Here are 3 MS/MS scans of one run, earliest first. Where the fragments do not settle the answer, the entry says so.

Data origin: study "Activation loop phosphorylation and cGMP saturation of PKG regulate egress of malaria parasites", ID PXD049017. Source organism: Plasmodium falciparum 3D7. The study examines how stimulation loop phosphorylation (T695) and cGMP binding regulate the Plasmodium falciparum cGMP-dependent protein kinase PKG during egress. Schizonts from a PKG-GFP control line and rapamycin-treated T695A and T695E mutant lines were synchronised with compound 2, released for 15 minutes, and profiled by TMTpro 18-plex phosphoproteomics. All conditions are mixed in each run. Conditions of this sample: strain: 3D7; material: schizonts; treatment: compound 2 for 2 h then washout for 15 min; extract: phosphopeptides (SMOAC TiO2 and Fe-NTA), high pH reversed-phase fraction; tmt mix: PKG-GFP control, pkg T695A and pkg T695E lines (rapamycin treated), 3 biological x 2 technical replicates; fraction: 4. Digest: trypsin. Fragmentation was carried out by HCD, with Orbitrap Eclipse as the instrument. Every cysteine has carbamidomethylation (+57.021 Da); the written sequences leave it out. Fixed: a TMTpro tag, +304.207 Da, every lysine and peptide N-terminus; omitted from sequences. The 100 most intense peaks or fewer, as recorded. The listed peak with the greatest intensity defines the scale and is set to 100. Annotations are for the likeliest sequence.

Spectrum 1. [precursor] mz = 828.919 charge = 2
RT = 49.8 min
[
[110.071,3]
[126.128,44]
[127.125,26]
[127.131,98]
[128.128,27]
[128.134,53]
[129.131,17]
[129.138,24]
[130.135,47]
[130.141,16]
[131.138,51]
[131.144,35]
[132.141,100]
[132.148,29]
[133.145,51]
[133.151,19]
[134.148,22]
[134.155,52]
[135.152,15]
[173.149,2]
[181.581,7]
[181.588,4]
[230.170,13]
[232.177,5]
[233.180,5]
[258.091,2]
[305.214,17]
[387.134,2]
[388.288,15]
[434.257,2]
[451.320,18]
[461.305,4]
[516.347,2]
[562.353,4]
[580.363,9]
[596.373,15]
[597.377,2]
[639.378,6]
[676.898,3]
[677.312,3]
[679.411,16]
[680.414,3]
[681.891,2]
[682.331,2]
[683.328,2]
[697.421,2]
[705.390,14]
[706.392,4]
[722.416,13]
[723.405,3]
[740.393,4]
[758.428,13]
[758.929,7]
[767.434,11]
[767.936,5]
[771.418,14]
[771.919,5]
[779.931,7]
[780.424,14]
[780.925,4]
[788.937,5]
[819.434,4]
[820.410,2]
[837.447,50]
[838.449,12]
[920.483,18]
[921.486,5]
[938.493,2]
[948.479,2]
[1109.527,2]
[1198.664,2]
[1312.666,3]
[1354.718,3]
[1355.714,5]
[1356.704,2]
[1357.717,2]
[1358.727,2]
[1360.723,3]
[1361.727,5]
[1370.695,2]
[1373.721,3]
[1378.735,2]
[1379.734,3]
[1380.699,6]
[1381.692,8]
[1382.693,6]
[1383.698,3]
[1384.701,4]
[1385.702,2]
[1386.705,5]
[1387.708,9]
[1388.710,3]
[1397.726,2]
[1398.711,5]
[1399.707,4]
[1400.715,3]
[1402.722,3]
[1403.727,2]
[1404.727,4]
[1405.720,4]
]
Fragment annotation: no assignments
Suggested sequence: unassigned
Observed mass: 1655.823 Da

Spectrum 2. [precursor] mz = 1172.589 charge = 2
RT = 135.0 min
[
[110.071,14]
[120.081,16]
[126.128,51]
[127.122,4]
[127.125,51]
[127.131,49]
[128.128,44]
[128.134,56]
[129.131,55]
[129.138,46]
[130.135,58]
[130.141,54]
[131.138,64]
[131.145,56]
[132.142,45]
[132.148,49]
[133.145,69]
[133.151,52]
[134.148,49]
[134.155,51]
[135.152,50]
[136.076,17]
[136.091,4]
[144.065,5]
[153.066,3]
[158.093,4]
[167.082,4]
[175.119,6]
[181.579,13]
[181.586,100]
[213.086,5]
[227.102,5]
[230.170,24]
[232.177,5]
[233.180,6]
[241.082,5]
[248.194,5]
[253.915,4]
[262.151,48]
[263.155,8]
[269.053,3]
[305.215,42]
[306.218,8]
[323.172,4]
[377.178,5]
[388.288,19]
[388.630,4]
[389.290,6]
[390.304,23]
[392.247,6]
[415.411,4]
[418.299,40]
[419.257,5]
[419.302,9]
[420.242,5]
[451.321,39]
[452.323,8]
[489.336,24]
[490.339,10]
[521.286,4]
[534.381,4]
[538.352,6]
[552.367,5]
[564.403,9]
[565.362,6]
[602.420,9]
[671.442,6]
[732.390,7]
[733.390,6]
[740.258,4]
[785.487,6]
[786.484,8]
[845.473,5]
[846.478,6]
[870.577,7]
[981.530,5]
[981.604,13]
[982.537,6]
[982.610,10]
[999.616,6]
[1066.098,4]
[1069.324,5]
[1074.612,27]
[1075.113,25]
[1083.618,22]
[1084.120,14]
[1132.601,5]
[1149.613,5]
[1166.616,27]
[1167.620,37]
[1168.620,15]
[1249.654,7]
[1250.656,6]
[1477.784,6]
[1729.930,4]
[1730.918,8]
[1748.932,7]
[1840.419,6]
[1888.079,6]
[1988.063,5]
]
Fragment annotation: no assignments
Suggested sequence: no confident match
Observed mass: 2343.163 Da

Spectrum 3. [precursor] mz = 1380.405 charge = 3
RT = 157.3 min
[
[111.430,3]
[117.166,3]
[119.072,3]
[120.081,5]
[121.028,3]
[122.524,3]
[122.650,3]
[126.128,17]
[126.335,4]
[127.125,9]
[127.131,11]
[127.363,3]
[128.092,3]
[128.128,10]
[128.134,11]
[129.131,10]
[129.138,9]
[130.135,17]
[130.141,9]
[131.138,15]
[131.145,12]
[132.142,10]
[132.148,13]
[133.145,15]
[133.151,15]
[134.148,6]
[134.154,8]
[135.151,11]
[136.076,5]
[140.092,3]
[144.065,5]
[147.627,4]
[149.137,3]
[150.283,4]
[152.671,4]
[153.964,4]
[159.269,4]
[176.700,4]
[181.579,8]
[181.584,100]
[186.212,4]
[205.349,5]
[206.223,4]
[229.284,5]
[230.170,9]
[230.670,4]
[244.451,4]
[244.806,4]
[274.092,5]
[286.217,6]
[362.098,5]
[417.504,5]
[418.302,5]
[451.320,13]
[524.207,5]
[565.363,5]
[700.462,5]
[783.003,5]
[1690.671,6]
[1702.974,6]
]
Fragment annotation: no assignments
Suggested sequence: not identified
Observed mass: 4138.193 Da